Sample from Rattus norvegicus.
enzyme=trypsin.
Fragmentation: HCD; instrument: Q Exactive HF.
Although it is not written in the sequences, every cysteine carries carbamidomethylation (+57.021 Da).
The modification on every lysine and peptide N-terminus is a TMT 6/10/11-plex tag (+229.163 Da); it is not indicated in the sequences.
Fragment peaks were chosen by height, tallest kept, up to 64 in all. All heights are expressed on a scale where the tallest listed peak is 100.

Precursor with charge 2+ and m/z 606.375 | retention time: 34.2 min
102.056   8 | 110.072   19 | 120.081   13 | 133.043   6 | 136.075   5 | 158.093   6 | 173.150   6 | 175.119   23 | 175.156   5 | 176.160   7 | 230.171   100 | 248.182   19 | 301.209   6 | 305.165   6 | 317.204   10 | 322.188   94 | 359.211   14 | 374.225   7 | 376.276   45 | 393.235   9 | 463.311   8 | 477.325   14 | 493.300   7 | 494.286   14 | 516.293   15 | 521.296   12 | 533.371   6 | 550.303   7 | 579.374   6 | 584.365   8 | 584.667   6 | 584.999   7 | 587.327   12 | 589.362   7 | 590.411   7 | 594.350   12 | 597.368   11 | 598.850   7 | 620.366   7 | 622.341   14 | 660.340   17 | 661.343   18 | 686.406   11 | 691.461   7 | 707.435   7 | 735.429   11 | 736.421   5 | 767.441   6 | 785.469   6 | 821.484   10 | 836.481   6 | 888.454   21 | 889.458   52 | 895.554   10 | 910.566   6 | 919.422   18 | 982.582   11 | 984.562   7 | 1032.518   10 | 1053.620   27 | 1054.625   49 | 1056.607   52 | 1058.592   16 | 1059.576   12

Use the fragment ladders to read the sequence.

Precursor at m/z 606.375 and 2+, hence neutral mass 1210.735 Da.

The y ladder begins at 19.018 (water plus a proton) and is read from the C-terminus:
y1 376.276: +357.258 = K(+229.16)
y2 477.325: +101.049 = T
y3 590.411: +113.086 = L/I
y4 691.461: +101.050 = T
y6 895.554: +204.093 = a gap, perhaps F + G
Spacing between the final y ion and MH+: 316.19 = S with the terminal +229.16

Beginning at a proton (1.007), read the b ions from the N-terminus:
b1 317.204: +316.197 = S with the terminal +229.16
b2 374.225: +57.021 = G
b3 521.296: +147.071 = F
b4 622.341: +101.045 = T
b5 735.429: +113.088 = L/I
b6 836.481: +101.052 = T
Between the last b ion and the whole peptide (MH+ - H2O): 357.25 = K(+229.16)

Matched peptide: SGFTITK. Calculated mass: 1210.733 Da. Caveat: nothing in these steps tells L from I.

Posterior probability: 99%
Assignments: 230.171 cleaved tag, 376.276 y1, 477.325 y2, 622.341 b4, 120.081 immonium F, 594.350 a4, 521.296 b3, 735.429 b5, 597.368 p-H2O 2+, 317.204 b1, 895.554 y6, 493.300 a3, 691.461 y4, 374.225 b2, 590.411 y3, 707.435 a5, 836.481 b6